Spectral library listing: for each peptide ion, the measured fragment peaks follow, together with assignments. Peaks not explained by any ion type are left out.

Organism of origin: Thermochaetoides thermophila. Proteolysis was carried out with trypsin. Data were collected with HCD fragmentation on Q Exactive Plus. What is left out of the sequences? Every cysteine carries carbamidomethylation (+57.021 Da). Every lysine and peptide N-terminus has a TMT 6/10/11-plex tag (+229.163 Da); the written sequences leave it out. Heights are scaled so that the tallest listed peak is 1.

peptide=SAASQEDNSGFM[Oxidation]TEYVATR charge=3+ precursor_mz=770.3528
120.080 0.484 "immonium F"
175.119 0.400 "y1"
230.169 0.400 "whole tag"
276.165 0.146 "y2"
347.202 0.553 "y3"
388.237 0.232 "b2"
446.271 0.312 "y4"
459.275 0.713 "b3"
528.297 0.140 "b4-H2O"
546.307 0.584 "b4"
609.334 0.574 "y5"
646.373 0.193 "a5"
656.353 0.149 "b5-H2O"
674.365 0.642 "b5"
738.378 0.650 "y6"
786.385 0.094 "b6-NH3"
803.408 0.544 "b6"
821.416 0.138 "y7-H2O"
839.424 1.000 "y7"
900.426 0.100 "b7-H2O"
918.434 0.782 "b7"
922.461 0.583 "y8-CH4SO"
986.460 0.372 "y8"
1032.475 0.318 "b8"
1119.511 0.200 "b9"
1126.548 0.413 "y10-CH4SO"
1133.522 0.129 "y9"
1159.509 0.164 "b10-NH3"
1176.528 0.323 "b10"
1190.550 0.209 "y10"
1213.587 0.229 "y11-CH4SO"
Match probability: 99%

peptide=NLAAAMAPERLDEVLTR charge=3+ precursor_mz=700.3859
104.053 0.215 "immonium M"
158.092 0.141 "y1-NH3"
175.118 0.910 "y1"
230.169 0.906 "whole tag"
259.139 0.173 "y2-NH3"
344.212 0.261 "b1"
457.296 0.278 "b2"
488.318 0.246 "y4"
501.290 0.247 "y8^2"
528.334 0.206 "b3"
599.371 0.289 "b4"
617.360 0.640 "y5"
627.847 0.157 "b10^2"
670.408 1.000 "b5"
694.716 0.421 "prec-NH3^3"
695.049 0.590 "prec-NH3^3 isotope"
732.384 0.187 "y6"
741.899 0.673 "b12^2"
786.412 0.187 "y14^2"
801.446 0.348 "b6"
806.421 0.704 "b13^2"
821.930 0.307 "y15^2"
822.433 0.357 "y15^2 isotope"
845.474 0.261 "y7"
855.457 0.142 "b7-NH3"
855.954 0.471 "b14^2"
872.485 0.477 "b7"
878.476 0.222 "y16^2"
878.973 0.278 "y16^2 isotope"
912.496 0.414 "b15^2"
954.510 0.116 "b16-NH3^2"
963.016 0.255 "b16^2"
1210.642 0.476 "y10-NH3"
1281.683 0.115 "y11-NH3"
Match probability: 99%